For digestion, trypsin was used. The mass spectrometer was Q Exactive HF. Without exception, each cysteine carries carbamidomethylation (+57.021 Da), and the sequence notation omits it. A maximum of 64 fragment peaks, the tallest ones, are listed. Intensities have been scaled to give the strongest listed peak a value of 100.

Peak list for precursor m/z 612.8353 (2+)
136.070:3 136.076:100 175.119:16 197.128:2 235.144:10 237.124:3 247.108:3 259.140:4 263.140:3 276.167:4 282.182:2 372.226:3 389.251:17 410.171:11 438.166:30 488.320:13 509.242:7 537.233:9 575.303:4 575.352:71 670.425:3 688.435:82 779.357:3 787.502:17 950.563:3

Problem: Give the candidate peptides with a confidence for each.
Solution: [Gln->pyro-Glu]-QYYVLSVLTR
Probability: 0.99
Close rivals: none

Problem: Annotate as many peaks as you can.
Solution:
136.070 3 n/a
136.076 100 imm Y
175.119 16 y1
197.128 2 n/a
235.144 10 int YV-CO
237.124 3 n/a
247.108 3 a2
259.140 4 y2-NH3
263.140 3 int YV
276.167 4 y2
282.182 2 n/a
372.226 3 y3-NH3
389.251 17 y3
410.171 11 a3
438.166 30 b3
488.320 13 y4
509.242 7 a4
537.233 9 b4
575.303 4 n/a
575.352 71 y5
670.425 3 y6-H2O
688.435 82 y6
779.357 3 n/a
787.502 17 y7
950.563 3 y8

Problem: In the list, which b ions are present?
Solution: b3 and b4.